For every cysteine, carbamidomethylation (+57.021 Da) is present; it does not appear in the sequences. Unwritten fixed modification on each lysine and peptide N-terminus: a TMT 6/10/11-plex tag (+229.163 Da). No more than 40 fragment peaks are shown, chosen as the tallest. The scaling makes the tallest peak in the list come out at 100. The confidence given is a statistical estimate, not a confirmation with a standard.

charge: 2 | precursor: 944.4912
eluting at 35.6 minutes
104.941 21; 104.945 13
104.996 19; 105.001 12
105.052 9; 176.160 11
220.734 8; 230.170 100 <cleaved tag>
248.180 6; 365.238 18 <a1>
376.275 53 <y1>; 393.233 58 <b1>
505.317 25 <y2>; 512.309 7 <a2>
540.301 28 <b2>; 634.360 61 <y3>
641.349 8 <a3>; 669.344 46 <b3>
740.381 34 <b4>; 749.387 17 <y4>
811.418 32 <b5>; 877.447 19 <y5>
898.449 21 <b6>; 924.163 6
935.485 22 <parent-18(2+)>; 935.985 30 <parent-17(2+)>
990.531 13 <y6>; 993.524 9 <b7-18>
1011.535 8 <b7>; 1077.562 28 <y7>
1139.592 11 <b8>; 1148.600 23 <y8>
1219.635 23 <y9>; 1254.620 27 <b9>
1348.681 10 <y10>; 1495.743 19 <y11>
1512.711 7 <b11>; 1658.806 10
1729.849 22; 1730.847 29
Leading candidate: YFEAASLQDEEK
Probability: 0.99
Mods: only the fixed ones | Elemental formula: C79[13C]8H132N16[15N]2O28 | Monoisotopic mass: 1886.9668 Da | Explained intensity: 82% | Bonds covered: 11 of 11 | Neutral mass: 1886.968 Da | Residues whose order the peaks leave open: none

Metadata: Taxon: Oceanidesulfovibrio marinus. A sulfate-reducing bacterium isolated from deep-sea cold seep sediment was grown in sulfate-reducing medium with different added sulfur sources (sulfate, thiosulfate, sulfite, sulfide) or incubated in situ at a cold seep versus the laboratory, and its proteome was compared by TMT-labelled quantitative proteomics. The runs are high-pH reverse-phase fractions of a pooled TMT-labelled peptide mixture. Conditions of this sample: run type: fraction series; strain: CS1; material: cells. Proteolytic enzyme: trypsin. Peptides were fragmented with HCD and the spectra were recorded on Q Exactive Plus.